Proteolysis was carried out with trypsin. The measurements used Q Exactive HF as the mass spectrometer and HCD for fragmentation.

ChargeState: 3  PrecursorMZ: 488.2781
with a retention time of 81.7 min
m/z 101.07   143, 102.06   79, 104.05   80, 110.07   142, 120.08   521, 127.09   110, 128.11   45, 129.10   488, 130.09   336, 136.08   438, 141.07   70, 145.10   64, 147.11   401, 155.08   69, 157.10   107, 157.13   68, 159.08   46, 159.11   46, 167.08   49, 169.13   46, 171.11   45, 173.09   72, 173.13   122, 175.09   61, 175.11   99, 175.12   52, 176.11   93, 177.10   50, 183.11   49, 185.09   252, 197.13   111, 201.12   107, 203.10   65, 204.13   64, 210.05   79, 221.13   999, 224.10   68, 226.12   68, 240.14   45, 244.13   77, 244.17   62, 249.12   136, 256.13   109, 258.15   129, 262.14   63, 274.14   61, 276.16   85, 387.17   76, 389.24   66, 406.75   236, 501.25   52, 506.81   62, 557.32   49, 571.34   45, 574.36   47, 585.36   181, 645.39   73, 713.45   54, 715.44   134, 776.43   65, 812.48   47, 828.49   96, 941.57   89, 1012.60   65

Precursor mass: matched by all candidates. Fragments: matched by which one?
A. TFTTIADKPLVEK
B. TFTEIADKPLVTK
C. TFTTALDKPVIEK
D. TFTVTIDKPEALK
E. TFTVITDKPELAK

The peptide is TFTTALDKPVIEK (C). Matched b and y ions per candidate: 9 for A, 3 for B, 11 for C, 3 for D and 3 for E.

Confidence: 99%
Fragment annotation: 102.06 Imm-E; 120.08 Imm-F; 129.10 y_1-H2O; 130.09 y_1-NH3; 145.10 internal-TA-CO; 147.11 y_1; 155.08 internal-TA-H2O; 169.13 internal-PV-CO; 173.09 internal-TA; 175.11 internal-TT-CO; 185.09 internal-TT-H2O; 197.13 internal-PV; 203.10 internal-TT; 221.13 a_2; 244.13 internal-DK; 249.12 b_2; 256.13 internal-TTA-H2O; 258.15 y_2-H2O; 274.14 internal-TTA; 276.16 y_2; 389.24 y_3; 506.81 y_9++; 557.32 y_10++; 585.36 y_5; 713.45 y_6; 828.49 y_7; 941.57 y_8; 1012.60 y_9